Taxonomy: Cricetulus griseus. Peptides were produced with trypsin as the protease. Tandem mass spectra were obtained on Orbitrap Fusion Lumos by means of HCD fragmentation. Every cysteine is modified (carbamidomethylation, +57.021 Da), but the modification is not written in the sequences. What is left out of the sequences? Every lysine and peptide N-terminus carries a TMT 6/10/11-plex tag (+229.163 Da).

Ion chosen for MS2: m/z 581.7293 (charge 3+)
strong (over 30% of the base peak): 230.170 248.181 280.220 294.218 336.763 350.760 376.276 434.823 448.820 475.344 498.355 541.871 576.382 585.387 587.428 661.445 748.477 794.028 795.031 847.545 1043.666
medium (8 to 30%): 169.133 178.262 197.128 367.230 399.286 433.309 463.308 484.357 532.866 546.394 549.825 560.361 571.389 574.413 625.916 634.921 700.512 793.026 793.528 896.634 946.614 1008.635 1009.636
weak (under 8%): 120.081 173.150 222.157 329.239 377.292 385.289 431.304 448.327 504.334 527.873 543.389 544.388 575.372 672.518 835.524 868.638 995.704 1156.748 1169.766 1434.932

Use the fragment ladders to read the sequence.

Since the precursor at m/z 581.7293 has charge 3+, its neutral mass is 1742.166 Da.

From the C-terminus, the y series, with water plus one proton (19.018) as its origin:
y1 376.276: +357.258 = K(+229.16)
y2 475.344: +99.068 = V
y3 574.413: +99.069 = V
y4 661.445: +87.032 = S
y5 748.477: +87.032 = S
y6 847.545: +99.068 = V
y7 946.614: +99.069 = V
y8 1043.666: +97.052 = P
y9 1156.748: +113.082 = L/I
Remaining mass between the last y ion and MH+: 586.43 = K(+229.16) with the terminal +229.16

The b series goes from the N-terminus, and its starting value is a proton (1.007):
b1 587.428: +586.421 = K(+229.16) with the terminal +229.16
b2 700.512: +113.084 = L/I
b4 896.634: +196.122 = a gap that fits P + V (order open)
b5 995.704: +99.070 = V
b7 1169.766: +174.062 = possibly S + S
Interval from the last b ion to the full peptide (MH+ less H2O): 555.40 = unidentified residues

It matches KLPVVSSVVK, which is 1742.164 Da by calculation. These steps cannot tell L from I.

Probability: 99%
Marked peaks:
b4^2	448.820
tag ion	230.170
b2^2	350.760
y5	748.477
y1	376.276
y2	475.344
b5^2	498.355
b1^2	294.218
y6	847.545
y8	1043.666
b6^2	541.871
b7-H2O^2	576.382
b1	587.428
b7^2	585.387
y4	661.445
b3^2	399.286
y3	574.413
b2	700.512
b4	896.634
b6-H2O^2	532.866
int. PV-CO	169.133
b8-H2O^2	625.916
b8^2	634.921
int. PV	197.128
y7	946.614
b7	1169.766
a4	868.638
a2	672.518
y9	1156.748
b5	995.704